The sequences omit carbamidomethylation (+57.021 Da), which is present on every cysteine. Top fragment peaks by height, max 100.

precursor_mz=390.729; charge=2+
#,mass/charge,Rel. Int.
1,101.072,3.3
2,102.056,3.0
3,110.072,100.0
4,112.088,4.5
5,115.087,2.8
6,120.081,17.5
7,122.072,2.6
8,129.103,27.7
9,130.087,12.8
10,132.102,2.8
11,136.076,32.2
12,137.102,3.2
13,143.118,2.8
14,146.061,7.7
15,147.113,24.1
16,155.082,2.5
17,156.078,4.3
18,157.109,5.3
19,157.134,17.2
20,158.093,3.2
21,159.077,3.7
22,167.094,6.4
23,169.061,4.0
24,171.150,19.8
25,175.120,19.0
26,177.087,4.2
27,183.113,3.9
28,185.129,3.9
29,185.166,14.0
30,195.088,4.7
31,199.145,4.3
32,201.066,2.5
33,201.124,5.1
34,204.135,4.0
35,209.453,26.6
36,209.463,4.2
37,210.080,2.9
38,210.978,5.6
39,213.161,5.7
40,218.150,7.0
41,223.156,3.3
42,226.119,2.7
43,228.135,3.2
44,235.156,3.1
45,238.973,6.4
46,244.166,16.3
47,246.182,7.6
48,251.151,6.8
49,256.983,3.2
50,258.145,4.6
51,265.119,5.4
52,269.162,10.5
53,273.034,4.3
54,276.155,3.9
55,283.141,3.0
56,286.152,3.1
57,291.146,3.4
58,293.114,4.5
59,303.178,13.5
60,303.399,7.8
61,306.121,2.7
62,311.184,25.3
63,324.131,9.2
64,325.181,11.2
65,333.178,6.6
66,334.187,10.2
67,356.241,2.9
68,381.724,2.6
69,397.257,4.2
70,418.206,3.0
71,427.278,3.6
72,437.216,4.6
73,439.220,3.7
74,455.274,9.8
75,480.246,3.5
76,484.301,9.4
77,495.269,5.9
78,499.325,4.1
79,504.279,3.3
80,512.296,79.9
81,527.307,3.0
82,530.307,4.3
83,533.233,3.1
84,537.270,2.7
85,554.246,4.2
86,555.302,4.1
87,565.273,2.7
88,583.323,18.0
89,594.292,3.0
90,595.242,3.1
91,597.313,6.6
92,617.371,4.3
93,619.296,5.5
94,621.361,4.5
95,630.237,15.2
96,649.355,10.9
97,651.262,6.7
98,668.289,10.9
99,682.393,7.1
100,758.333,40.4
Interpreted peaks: y1 +L at 132.102 | y2 +H at 269.162 | b4 at 455.274 | b5 +G at 512.296 | b6 +H at 649.355 | b6^2 at 325.181 | y2-H2O at 251.151 | b5-NH3 at 495.269 | a3 at 356.241 | a4 at 427.278 | a5 at 484.301 | a6 at 621.361 | parent-H2O^2 at 381.724 | internal VAG at 228.135 | immonium Q at 101.072 | immonium H at 110.072 | immonium R-NH3 at 112.088
Peptide: RQVAGHL
Match confidence: uncertain
Lower-ranked matches: RQVAGHI (outside chance)

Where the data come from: Sampled organism(s): Drosophila melanogaster. Peptides were generated by digestion with trypsin. How were the ions fragmented? By HCD.